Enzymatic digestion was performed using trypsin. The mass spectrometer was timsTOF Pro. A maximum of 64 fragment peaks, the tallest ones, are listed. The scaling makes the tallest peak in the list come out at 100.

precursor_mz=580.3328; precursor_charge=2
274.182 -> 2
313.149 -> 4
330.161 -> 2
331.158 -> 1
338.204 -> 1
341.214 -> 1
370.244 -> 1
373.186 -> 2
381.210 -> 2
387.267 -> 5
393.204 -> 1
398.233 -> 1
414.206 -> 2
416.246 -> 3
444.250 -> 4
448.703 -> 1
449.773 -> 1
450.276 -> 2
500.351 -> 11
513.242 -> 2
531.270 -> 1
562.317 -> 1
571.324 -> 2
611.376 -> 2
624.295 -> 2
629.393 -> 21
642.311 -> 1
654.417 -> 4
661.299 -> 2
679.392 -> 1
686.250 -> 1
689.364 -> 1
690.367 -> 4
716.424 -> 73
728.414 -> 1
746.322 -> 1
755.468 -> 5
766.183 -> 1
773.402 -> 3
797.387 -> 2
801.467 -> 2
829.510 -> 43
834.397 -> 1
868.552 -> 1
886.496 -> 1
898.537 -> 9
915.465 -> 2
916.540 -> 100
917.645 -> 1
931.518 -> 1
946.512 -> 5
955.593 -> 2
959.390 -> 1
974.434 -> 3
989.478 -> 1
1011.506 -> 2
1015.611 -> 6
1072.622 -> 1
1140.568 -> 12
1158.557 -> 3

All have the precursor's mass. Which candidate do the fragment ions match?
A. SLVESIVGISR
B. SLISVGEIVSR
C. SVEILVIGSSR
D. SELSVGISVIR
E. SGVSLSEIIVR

The answer is SGVSLSEIIVR, option E. Count the b and y ions that match: 3 for A, 2 for B, 2 for C, 4 for D and 14 for E.

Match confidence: 0.99
Peaks accounted for: {"274.182": "y2", "313.149": "b4-H2O", "330.161": "internal LSE", "331.158": "b4", "370.244": "y3-NH3", "387.267": "y3", "416.246": "a5", "444.250": "b5", "449.773": "y8-H2O^2", "500.351": "y4", "531.270": "b6", "571.324": "precursor-H2O^2", "611.376": "y5-H2O", "629.393": "y5", "642.311": "b7-H2O", "716.424": "y6", "773.402": "b8", "829.510": "y7", "886.496": "b9", "898.537": "y8-H2O", "916.540": "y8", "1015.611": "y9", "1072.622": "y10"}